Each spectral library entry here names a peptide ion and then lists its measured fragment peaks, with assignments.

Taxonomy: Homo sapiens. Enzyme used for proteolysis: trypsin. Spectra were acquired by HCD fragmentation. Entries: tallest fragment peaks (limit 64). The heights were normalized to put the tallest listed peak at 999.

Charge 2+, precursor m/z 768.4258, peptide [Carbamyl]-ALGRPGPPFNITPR
1095.594(999) = y10
561.244(675)
255.145(524) = y2-NH3
441.256(469) = b4
272.171(330) = y2
175.119(288) = y1
310.187(240)
1001.434(240)
1050.546(237) = b10
398.251(211)
1051.562(196)
112.087(190) = imm(R-NH3)
941.521(181) = y8
115.087(178)
157.133(178)
228.134(177) = b2
172.108(173)
169.133(160)
844.466(154) = y7
310.139(148)
183.149(143)
197.103(136)
423.223(134)
213.087(132)
1135.637(131)
936.506(125) = b9
413.262(124) = a4
185.128(123)
998.541(117) = y9
595.331(113) = b6
155.081(104) = internal PG
356.192(99) = y3-NH3
158.092(98) = y1-NH3
789.354(95)
140.082(95)
335.149(92)
747.421(92) = y6
197.128(90)
1326.596(88)
211.144(82)
1114.518(81)
746.921(80)
823.420(79)
610.299(79) = internal PGPPFN
381.224(77)
373.220(77) = y3
395.229(77)
200.139(73) = a2
863.416(70)
723.384(68)
326.171(67)
110.071(64)
115.050(64) = b1
1236.690(63)
212.139(62)
157.108(62) = y1-H2O
285.155(59) = b3
1007.541(59)
129.102(58)
1291.691(57) = y12-NH3
908.513(55) = a9
285.192(54)
120.081(54) = imm(F)
268.129(52)
Confidence: confident, 99%